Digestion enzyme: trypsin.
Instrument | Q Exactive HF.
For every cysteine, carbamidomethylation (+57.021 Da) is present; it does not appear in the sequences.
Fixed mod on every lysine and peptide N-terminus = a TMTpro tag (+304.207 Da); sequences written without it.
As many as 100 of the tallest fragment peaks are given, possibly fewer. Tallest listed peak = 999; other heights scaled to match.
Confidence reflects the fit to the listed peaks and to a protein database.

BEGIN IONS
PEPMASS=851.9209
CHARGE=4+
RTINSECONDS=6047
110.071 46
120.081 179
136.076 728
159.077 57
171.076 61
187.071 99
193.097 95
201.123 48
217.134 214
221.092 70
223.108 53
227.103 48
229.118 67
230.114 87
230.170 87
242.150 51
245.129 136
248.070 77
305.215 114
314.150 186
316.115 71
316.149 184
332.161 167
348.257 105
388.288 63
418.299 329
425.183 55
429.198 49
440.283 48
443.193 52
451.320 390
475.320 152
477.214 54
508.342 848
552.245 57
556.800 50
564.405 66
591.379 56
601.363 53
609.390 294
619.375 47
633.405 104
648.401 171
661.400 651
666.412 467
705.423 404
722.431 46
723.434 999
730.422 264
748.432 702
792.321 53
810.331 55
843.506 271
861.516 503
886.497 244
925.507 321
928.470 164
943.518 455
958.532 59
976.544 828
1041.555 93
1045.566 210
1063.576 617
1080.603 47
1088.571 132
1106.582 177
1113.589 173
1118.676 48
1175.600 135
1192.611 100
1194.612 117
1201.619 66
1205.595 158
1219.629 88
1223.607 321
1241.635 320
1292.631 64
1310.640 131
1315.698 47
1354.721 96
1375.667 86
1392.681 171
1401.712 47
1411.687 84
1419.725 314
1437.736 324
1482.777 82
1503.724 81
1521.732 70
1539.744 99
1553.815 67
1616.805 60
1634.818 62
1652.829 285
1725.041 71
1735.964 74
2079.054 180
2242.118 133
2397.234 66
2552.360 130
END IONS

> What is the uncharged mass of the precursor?
Evaluating 4 × (m/z − 1.00728) gives 3403.654 Da.

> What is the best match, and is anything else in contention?
  IGWSLDSCSTQLGEEPFSYGYGGTGK (0.99)

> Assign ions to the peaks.
m/z 120.081: Imm-F
m/z 136.076: Imm-Y
m/z 159.077: int. GT
m/z 187.071: int. GE
m/z 193.097: int. YG-CO
m/z 201.123: int. SL
m/z 217.134: int. PF-CO
m/z 221.092: int. YG
m/z 227.103: int. EP
m/z 229.118: int. LD
m/z 230.114: int. TQ
m/z 242.150: int. QL
m/z 245.129: int. PF
m/z 248.070: int. SC
m/z 305.215: cleaved tag
m/z 314.150: int. PFS-H2O
m/z 316.115: int. GEE
m/z 316.149: int. SLD
m/z 332.161: int. PFS
m/z 418.299: b1
m/z 429.198: int. LGEE
m/z 451.320: y1
m/z 475.320: b2
m/z 508.342: y2
m/z 552.245: int. PFSYG
m/z 591.379: y3-H2O
m/z 609.390: y3
m/z 633.405: a3
m/z 648.401: y4-H2O
m/z 661.400: b3
m/z 666.412: y4
m/z 705.423: y5-H2O
m/z 723.434: y5
m/z 730.422: b4-H2O
m/z 748.432: b4
m/z 843.506: b5-H2O
m/z 861.516: b5
m/z 886.497: y6
m/z 925.507: y7-H2O
m/z 943.518: y7
m/z 958.532: b6-H2O
m/z 976.544: b6
m/z 1045.566: b7-H2O
m/z 1063.576: b7
m/z 1088.571: y8-H2O
m/z 1106.582: y8
m/z 1175.600: y9-H2O
m/z 1205.595: b8-H2O
m/z 1223.607: b8
m/z 1292.631: b9-H2O
m/z 1310.640: b9
m/z 1411.687: b10
m/z 1419.725: y11-H2O
m/z 1437.736: y11
m/z 1521.732: b11-H2O
m/z 1539.744: b11
m/z 1634.818: b12-H2O
m/z 1652.829: b12